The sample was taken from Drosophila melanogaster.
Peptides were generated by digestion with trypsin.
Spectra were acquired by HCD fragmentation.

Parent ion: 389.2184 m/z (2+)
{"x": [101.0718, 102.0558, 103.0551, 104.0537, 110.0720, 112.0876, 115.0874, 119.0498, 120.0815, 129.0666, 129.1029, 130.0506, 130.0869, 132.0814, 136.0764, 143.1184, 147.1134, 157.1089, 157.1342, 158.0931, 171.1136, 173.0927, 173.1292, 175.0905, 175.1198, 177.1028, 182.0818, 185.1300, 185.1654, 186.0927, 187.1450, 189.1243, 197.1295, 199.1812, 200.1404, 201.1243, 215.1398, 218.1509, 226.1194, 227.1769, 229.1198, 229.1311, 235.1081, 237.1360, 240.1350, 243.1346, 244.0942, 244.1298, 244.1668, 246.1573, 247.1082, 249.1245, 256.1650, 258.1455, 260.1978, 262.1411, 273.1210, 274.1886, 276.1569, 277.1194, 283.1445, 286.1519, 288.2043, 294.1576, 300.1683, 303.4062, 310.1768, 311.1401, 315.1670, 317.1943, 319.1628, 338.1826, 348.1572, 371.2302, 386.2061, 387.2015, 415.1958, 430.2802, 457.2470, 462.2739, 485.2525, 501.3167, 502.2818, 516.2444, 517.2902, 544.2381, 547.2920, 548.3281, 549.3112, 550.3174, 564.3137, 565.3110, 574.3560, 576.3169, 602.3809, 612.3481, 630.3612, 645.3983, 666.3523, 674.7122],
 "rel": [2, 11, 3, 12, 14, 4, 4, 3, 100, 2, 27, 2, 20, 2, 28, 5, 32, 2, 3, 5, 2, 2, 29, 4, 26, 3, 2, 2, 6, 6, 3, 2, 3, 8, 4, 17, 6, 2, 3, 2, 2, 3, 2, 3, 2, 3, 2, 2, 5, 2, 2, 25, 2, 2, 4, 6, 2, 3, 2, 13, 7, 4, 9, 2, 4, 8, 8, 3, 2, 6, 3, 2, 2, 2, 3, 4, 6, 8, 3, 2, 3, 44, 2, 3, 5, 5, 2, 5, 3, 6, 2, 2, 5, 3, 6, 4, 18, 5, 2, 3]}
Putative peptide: FEALAAR
Reliability: 0.99
Alternatives: none
Molecular formula: C35H56N10O10
Matched intensity: 39%
Bonds covered: 6 of 6
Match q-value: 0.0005
Residues the ladder does not order: none
Fragment ions:
| m/z | ion |
|---|---|
| 102.0558 | imm. E |
| 112.0876 | imm. R-NH3 |
| 120.0815 | imm. F |
| 157.1089 | y1-H2O |
| 158.0931 | y1-NH3 |
| 175.1198 | y1 |
| 229.1311 | y2-NH3 |
| 246.1573 | y2 |
| 249.1245 | a2 |
| 256.1650 | int ALA |
| 277.1194 | b2 |
| 300.1683 | y3-NH3 |
| 317.1943 | y3 |
| 348.1572 | b3 |
| 430.2802 | y4 |
| 501.3167 | y5 |
| 612.3481 | y6-H2O |
| 630.3612 | y6 |